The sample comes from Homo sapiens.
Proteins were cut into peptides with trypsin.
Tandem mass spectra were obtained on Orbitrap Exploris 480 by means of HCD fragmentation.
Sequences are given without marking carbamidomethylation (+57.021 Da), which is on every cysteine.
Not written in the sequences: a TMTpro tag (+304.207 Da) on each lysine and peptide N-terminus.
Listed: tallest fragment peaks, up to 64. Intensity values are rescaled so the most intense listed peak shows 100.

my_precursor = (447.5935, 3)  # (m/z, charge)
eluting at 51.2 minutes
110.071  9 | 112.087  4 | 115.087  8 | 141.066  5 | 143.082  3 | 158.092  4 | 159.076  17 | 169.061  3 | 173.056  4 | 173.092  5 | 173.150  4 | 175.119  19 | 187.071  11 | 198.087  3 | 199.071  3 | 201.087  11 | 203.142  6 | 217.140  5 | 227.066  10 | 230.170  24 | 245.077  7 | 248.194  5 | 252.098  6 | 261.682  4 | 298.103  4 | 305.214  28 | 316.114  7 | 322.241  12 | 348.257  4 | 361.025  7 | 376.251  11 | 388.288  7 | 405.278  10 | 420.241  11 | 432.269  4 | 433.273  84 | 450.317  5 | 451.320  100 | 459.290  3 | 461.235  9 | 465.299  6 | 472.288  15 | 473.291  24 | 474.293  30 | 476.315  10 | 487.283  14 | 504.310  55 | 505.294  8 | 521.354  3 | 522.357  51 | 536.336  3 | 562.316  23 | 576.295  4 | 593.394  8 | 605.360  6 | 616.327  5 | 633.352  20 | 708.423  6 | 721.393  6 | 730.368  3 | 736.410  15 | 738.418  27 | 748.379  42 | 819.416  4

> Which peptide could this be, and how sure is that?
#1 QAEDAAK 0.99

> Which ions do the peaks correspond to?
  451.320 y1
  433.273 b1
  504.310 b2
  522.357 y2
  748.379 b4
  305.214 tag ion
  633.352 b3
  159.076 int(DA-28)
  487.283 b2-17
  201.087 int(AE)
  187.071 int(DA)
  476.315 a2
  405.278 a1
  227.066 int(ED-18)
  593.394 y3
  115.087 int(AA-28)
  245.077 int(ED)
  316.114 int(AED)
  708.423 y4
  605.360 a3
  173.092 int(AE-28)
  616.327 b3-17
  298.103 int(AED-18)
  261.682 y2^2
  819.416 b5
  143.082 int(AA)
  730.368 b4-18